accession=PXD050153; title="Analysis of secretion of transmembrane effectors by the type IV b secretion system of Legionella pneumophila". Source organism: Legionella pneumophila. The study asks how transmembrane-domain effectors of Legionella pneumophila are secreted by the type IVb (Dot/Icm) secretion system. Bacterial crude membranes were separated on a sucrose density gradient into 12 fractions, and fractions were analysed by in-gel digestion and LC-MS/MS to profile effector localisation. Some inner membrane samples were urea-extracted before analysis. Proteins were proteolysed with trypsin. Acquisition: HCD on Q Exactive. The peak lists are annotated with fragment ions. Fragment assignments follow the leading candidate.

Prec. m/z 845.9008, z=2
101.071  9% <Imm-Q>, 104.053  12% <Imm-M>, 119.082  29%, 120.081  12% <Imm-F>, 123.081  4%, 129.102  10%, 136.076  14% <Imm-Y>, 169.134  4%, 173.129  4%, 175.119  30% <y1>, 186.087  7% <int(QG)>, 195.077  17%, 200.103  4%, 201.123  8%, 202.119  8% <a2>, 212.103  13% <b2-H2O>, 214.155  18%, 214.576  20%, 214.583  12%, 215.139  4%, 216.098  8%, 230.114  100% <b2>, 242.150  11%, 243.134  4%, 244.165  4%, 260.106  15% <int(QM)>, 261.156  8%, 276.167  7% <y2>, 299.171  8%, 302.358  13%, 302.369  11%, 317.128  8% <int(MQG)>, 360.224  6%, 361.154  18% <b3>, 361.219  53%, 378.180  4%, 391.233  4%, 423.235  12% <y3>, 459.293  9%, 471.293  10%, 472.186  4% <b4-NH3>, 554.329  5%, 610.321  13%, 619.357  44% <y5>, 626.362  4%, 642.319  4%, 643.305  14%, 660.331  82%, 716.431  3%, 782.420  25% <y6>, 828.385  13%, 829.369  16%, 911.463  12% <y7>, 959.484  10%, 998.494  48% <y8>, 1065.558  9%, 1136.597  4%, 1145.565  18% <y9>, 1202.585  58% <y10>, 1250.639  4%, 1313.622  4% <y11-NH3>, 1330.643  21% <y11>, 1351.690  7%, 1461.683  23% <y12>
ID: TQMQGFSEYPVFTR
Match probability: 99%
Modified residues: none | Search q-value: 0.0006